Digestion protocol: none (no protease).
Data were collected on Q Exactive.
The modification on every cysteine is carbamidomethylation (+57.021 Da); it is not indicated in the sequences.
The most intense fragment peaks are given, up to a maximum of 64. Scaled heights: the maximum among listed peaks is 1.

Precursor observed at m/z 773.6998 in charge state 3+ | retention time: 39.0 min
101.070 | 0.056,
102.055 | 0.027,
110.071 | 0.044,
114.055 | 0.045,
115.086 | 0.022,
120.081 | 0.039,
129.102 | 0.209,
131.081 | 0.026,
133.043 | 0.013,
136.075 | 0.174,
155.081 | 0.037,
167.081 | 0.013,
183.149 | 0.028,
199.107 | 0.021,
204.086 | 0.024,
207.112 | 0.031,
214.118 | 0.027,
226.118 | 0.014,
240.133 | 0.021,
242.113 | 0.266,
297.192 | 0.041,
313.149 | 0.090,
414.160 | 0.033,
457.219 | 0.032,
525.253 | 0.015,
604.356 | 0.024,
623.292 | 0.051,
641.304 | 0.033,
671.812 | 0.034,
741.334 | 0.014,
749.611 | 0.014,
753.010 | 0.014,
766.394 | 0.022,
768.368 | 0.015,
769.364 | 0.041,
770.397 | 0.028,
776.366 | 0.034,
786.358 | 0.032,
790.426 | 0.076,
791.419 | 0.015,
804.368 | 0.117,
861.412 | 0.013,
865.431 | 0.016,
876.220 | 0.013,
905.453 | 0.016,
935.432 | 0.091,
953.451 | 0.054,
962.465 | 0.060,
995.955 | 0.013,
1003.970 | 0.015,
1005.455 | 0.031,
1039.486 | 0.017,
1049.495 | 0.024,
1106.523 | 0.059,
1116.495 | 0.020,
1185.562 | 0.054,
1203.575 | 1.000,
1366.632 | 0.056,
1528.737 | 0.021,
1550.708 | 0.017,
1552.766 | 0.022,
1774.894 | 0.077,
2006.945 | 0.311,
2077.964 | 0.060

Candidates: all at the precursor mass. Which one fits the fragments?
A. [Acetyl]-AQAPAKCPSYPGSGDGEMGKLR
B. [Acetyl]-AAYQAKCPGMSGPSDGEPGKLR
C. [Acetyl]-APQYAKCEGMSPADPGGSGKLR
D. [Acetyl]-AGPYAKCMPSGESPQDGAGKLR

Option A. Counting the matched b and y ions gives 20 for A, 1 for B, 1 for C and 1 for D.

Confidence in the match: 99%
Ions assigned: [(101.070, "imm Q"), (102.055, "imm E"), (114.055, "b1"), (133.043, "imm C(cam)"), (136.075, "imm Y"), (155.081, "int. PG"), (214.118, "a2"), (240.133, "int. APA"), (242.113, "b2"), (297.192, "int. PAK"), (313.149, "b3"), (414.160, "int. PGSGD"), (457.219, "int. PAKC"), (525.253, "y10 2+"), (604.356, "y5"), (641.304, "int. PAKCPS"), (769.364, "b7"), (790.426, "y7"), (905.453, "y8"), (935.432, "b9-H2O"), (953.451, "b9"), (962.465, "y9"), (1003.970, "y19 2+"), (1039.486, "y20 2+"), (1049.495, "y10"), (1106.523, "y11"), (1116.495, "b10"), (1185.562, "y12-H2O"), (1203.575, "y12"), (1366.632, "y13"), (1550.708, "y15"), (2006.945, "y19"), (2077.964, "y20")]